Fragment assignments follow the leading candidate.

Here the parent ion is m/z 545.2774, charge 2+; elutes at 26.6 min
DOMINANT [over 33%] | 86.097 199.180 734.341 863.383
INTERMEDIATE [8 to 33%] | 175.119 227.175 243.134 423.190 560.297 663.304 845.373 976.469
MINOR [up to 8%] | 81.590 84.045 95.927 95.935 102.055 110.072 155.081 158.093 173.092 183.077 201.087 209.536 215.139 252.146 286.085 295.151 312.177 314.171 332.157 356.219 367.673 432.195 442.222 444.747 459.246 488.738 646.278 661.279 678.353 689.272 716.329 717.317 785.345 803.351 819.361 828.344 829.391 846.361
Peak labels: 175.12 = y1 | 312.18 = y2 | 459.25 = y3 | 560.30 = y4 | 663.30 = y5 | 332.16 = y5^2+ | 734.34 = y6 | 367.67 = y6^2+ | 863.38 = y7 | 432.20 = y7^2+ | 976.47 = y8 | 488.74 = y8^2+ | 227.18 = b2 | 356.22 = b3 | 158.09 = y1-NH3 | 295.15 = y2-NH3 | 442.22 = y3-NH3 | 646.28 = y5-NH3 | 716.33 = y6-H2O | 717.32 = y6-NH3 | 845.37 = y7-H2O | 846.36 = y7-NH3 | 423.19 = y7-H2O^2+ | 199.18 = a2 | 173.09 = internal-EA-CO | 183.08 = internal-EA-H2O | 201.09 = internal-EA | 215.14 = internal-LE-CO | 243.13 = internal-LE | 314.17 = internal-LEA | 84.05 = Imm-E-H2O | 86.10 = Imm-L/I | 102.06 = Imm-E | 110.07 = Imm-H
Suggested sequence: LLEACTFHR
Match confidence: 99%
Mods: none | Theoretical neutral mass: 1088.5437 Da | Precursor mass error: -3.2 ppm | Share of listed intensity explained: 95% | Bonds covered: 8 of 8 | Measured neutral mass: 1088.540 Da

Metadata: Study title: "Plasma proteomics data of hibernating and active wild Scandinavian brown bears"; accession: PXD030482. The sample comes from Ursus arctos arctos. Conditions of this sample: material: blood plasma (EDTA); extract: 50K MWCO filter permeate. Proteins were digested with trypsin. The measurements used Q Exactive HF as the mass spectrometer and HCD for fragmentation.